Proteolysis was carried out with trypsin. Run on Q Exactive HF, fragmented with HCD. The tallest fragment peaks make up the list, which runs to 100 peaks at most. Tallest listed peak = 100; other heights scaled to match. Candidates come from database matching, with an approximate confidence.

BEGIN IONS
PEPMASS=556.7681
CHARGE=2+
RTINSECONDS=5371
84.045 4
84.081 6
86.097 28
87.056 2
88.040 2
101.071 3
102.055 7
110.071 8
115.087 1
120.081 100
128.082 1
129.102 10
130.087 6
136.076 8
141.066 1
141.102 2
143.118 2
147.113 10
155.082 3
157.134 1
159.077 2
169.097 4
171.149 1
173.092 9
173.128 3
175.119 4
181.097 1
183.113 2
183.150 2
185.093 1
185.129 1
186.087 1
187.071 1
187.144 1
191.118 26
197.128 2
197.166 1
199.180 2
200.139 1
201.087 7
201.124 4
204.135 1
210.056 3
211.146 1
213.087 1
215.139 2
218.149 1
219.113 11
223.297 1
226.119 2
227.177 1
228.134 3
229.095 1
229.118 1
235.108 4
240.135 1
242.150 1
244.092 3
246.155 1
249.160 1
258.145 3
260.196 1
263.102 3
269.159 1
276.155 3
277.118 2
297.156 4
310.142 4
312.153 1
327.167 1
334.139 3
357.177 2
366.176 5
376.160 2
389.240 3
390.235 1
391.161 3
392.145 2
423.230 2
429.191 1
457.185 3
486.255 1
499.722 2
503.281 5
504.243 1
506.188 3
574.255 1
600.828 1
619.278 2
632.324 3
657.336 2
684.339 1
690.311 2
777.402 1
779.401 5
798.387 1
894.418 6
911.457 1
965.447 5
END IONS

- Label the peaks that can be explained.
  120.081 immonium F, 86.097 immonium L/I, 191.118 a2, 219.113 b2, 147.113 y1, 129.102 y1-18, 102.055 immonium E, 84.081 immonium K-17, 130.087 y1-17, 894.418 y7, 779.401 y6, 965.447 y8, 503.281 y4, 84.045 immonium E-18, 235.108 internal-DF-28, 228.134 internal-NL, 276.155 y2, 389.240 y3, 632.324 y5, 263.102 internal-DF, 258.145 y2-18, 334.139 b3, 506.188 internal-DFEN, 391.161 internal-FEN, 244.092 internal-EN, 392.145 internal-DFE, 159.077 internal-AD-28, 87.056 immonium N, 277.118 internal-FE, 88.040 immonium D, 357.177 internal-ENL, 200.139 internal-NL-28, 187.071 internal-AD, 504.243 internal-FENL, 486.255 y4-17

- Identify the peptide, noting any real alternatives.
  FADFENLEK (99%)

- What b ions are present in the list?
  b2 and b3.

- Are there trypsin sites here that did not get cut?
  None present.

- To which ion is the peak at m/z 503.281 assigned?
  Peak m/z 503.281 -> y4: the last 4 residues (NLEK), charge 1+.

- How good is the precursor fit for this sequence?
  Calculation gives m/z 556.7666, hence an error of +2.7 ppm.